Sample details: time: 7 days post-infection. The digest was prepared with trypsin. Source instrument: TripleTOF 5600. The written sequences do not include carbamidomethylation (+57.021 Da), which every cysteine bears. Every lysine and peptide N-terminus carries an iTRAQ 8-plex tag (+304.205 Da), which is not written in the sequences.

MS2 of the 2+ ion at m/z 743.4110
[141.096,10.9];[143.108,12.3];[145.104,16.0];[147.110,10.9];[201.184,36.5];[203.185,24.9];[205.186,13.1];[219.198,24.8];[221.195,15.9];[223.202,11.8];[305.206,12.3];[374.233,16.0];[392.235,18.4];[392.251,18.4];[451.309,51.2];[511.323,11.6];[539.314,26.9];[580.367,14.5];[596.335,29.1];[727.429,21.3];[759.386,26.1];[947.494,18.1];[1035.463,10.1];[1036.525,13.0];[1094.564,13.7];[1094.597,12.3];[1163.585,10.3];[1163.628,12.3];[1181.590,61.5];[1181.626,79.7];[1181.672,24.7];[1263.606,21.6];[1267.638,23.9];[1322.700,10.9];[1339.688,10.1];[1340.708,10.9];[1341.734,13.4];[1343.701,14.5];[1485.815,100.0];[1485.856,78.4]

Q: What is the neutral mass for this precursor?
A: Neutral mass: 1484.807 Da; formula: (m/z − 1.00728) × 2.

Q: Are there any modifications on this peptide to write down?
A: No.

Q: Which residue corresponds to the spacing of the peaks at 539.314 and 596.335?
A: The step is 57.021; glycine (G) has residue mass 57.021 and matches it.

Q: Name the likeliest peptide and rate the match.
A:
#1 SFGYFEK, probability 95%

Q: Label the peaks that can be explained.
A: 1485.815 -> p; 596.335 -> b3; 539.314 -> b2; 759.386 -> b4; 727.429 -> y3; 392.251 -> b1; 580.367 -> y2; 1094.597 -> y6; 511.323 -> a2

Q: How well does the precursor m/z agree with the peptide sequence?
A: Calculated m/z: 743.4135; error: -3.4 ppm.